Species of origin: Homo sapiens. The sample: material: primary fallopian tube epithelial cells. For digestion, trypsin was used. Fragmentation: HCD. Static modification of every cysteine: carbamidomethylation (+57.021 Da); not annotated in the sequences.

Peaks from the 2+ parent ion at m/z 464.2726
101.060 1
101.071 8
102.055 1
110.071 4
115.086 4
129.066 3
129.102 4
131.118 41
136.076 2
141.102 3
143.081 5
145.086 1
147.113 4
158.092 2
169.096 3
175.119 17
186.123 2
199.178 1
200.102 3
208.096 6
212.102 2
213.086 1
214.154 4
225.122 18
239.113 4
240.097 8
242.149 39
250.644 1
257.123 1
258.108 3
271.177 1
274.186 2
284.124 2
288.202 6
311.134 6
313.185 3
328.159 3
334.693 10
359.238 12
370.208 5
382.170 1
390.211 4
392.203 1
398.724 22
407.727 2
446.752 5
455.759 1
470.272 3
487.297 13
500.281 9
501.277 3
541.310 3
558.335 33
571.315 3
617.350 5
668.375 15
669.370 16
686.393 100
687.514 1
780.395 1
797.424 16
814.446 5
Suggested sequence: LQQAQALR
ID confidence: near certain, 99%
Modified residues: none; Intensity explained: 62%; Cleavages seen: 7 of 7; Order not shown by the fragments: none
Marked peaks: 101.07 imm(Q), 158.09 y1-NH3, 175.12 y1, 200.10 internal QA, 214.15 a2, 225.12 b2-NH3, 242.15 b2, 257.12 internal QQ, 271.18 y2-NH3, 288.20 y2, 313.19 internal QAL, 328.16 internal QQA, 359.24 y3, 370.21 b3, 407.73 y7(2+), 455.76 precursor-NH3(2+), 470.27 y4-NH3, 487.30 y4, 541.31 y5-NH3, 558.34 y5, 669.37 y6-NH3, 686.39 y6, 797.42 y7-NH3, 814.45 y7
Further peaks fit a co-eluting peptide: AADPAPEVR (2+, m/z 463.24): 143.08 b2, 258.11 b3, 274.19 y2, 500.28 y4, 571.32 y5, 668.38 y6